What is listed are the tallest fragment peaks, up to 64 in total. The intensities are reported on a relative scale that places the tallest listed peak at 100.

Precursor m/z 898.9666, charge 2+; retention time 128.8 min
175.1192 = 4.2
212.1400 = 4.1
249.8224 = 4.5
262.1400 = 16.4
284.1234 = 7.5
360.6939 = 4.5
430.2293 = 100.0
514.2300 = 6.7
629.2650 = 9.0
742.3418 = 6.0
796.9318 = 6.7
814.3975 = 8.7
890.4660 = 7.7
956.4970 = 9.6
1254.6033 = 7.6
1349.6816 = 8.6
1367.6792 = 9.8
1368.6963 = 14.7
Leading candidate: EFASGHIVDALNIPADK
Conf.: 0.90
Runners-up: none found
Mods: none
Molecular formula: C80H125N21O26
Monoisotopic mass: 1795.9105 Da
Precursor error: +4.6 ppm
Intensity explained: 77%
Bond coverage: 6 of 16
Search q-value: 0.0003
Organism: Pseudomonas aeruginosa
Neutral mass: 1795.919 Da
Order not shown by the fragments: E1-H6, D9-N12, P14-A15, D16-K17
What each peak is: 262.1400 y2+; 284.1234 internal PAD; 430.2293 y4+; 629.2650 b6+; 742.3418 b7+; 890.4660 precursor-NH3++; 956.4970 y9+; 1254.6033 b12+; 1349.6816 b13-H2O+; 1367.6792 b13+

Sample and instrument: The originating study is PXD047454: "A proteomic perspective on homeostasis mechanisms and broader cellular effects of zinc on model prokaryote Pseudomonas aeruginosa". Source species: Pseudomonas aeruginosa PAO1. Sample conditions: material: cells; medium: M9 minimal medium; time: 16 h (mid-log phase). Peptides were generated by digestion with trypsin. Acquisition was done on Q Exactive.